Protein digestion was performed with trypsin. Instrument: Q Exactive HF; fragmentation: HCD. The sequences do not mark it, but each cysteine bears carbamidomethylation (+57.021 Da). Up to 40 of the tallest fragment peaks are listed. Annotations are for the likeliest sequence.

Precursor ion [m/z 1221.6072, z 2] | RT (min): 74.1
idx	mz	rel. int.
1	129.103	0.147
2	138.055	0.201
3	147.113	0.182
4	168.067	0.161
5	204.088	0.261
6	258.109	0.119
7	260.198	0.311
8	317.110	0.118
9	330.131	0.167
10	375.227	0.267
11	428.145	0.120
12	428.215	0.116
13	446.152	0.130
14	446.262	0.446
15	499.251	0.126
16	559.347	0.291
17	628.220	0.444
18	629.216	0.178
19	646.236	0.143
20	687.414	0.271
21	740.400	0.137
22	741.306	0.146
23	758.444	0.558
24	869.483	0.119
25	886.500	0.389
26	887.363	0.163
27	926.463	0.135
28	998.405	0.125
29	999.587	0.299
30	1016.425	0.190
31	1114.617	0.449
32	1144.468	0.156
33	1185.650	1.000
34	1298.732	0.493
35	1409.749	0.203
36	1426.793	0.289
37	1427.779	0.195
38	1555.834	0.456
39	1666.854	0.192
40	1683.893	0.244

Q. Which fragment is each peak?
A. [(129.103, "y1-H2O"), (147.113, "y1"), (258.109, "QE internal"), (260.198, "y2"), (317.110, "SND internal"), (330.131, "b3"), (375.227, "y3"), (428.215, "QIAD internal"), (446.152, "ESND internal"), (446.262, "y4"), (499.251, "LQEQ internal"), (559.347, "y5"), (628.220, "b6-H2O"), (629.216, "b6-NH3"), (646.236, "b6"), (687.414, "y6"), (741.306, "b7-H2O"), (758.444, "y7"), (869.483, "y8-NH3"), (886.500, "y8"), (998.405, "b9-H2O"), (999.587, "y9"), (1016.425, "b9"), (1114.617, "y10"), (1144.468, "b10"), (1185.650, "y11"), (1298.732, "y12"), (1409.749, "y13-NH3"), (1426.793, "y13"), (1555.834, "y14"), (1666.854, "y15-NH3"), (1683.893, "y15")]

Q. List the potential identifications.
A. EAESNDLQEQIADLQAQIADLK, 0.99

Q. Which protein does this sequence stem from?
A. Myosin-11a isoform X1 (myh11a, A0A8M9QFE6), residues 1068 to 1089.

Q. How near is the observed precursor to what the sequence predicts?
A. Calculated m/z 1221.6034 implies an error of +3.1 ppm.

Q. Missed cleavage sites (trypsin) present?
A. No, none.

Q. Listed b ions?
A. b3, b6, b9 and b10.